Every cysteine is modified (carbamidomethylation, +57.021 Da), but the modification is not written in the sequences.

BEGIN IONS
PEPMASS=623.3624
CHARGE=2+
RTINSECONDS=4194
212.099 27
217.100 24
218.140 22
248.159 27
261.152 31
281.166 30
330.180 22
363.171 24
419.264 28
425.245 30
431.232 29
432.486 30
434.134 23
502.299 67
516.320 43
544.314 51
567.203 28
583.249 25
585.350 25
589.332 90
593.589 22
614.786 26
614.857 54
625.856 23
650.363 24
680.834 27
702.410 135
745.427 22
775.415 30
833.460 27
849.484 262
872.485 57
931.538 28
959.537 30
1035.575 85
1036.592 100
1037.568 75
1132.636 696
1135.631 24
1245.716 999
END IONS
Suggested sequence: LPSVFLSQLNK
Certainty: confident
Molecular formula: C58H96N14O16
Mass error: -2.1 ppm
Backbone bonds with an ion: 8 of 10
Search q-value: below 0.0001
Neutral mass: 1244.710 Da
Stretches of unproven order: S3-V4, N10-K11
Annotation: {"261.152": "y2", "425.245": "y7^2", "431.232": "internal PSVF", "502.299": "y4", "516.320": "a5", "544.314": "b5", "589.332": "y5", "614.857": "precursor-17^2", "702.410": "y6", "849.484": "y7", "872.485": "b8", "931.538": "y8-17", "1035.575": "y9", "1132.636": "y10", "1245.716": "precursor"}

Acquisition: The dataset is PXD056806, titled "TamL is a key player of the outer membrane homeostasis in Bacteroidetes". Species of origin: Flavobacterium johnsoniae. Recorded for this sample: medium: CYE medium. The sample was digested using trypsin. The measurements were made on timsTOF Pro.